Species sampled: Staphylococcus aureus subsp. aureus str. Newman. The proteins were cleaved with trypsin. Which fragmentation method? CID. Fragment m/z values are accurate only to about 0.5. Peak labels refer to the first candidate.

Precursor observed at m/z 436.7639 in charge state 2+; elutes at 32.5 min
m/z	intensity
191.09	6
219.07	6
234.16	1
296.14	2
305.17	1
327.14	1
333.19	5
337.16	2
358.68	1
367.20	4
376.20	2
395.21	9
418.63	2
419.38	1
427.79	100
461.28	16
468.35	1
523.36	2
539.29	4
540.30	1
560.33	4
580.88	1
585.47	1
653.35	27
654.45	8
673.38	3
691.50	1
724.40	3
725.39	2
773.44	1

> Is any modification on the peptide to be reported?
No, there is none to report.

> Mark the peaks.
427.79  p-18(2+)
461.28  y4
395.21  b4-17
333.19  y3
560.33  y5
673.38  y6
337.16  y6(2+)

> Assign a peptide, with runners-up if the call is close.
1. QALVQSVK, 99%

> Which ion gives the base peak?
m/z 427.79 is identified as p-18(2+), representing the whole peptide after loss of water.

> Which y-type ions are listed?
y3, y4, y5 and y6.